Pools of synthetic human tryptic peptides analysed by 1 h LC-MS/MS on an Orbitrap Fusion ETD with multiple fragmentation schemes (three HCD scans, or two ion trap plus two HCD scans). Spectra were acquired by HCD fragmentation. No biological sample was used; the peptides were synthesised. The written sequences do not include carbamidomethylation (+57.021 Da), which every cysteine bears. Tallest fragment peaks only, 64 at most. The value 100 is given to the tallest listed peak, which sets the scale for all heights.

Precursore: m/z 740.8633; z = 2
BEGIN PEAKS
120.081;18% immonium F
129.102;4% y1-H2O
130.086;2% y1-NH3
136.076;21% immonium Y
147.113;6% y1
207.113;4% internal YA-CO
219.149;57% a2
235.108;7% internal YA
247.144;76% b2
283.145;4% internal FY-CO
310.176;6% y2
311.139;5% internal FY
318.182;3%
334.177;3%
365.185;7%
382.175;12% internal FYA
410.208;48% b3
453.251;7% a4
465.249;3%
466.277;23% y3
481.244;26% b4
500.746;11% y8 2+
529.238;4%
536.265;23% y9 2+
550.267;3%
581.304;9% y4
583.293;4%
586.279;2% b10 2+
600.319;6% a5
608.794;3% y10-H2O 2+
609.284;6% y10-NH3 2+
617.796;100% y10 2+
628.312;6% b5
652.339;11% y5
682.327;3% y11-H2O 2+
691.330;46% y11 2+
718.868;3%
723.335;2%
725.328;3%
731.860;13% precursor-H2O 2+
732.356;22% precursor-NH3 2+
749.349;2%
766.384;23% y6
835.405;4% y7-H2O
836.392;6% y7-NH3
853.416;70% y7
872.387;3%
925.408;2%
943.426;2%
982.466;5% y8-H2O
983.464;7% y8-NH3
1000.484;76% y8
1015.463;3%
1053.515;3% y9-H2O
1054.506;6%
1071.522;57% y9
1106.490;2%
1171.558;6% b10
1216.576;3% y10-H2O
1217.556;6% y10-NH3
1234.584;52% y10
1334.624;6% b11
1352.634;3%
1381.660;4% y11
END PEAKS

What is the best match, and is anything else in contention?
VFYAFSNADRYK
P(correct): 99%
Not ruled out: none close

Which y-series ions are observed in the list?
y1, y2, y3, y4, y5, y6, y7, y8, y9, y10 and y11.

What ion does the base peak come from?
That's y10 2+ at m/z 617.796, in other words the last 10 residues (YAFSNADRYK), charge 2+.

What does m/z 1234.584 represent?
The peak at m/z 1234.584 is assigned to y10, which represents the last 10 residues (YAFSNADRYK), charge 1+.

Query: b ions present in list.
b2, b3, b4, b5, b10 and b11.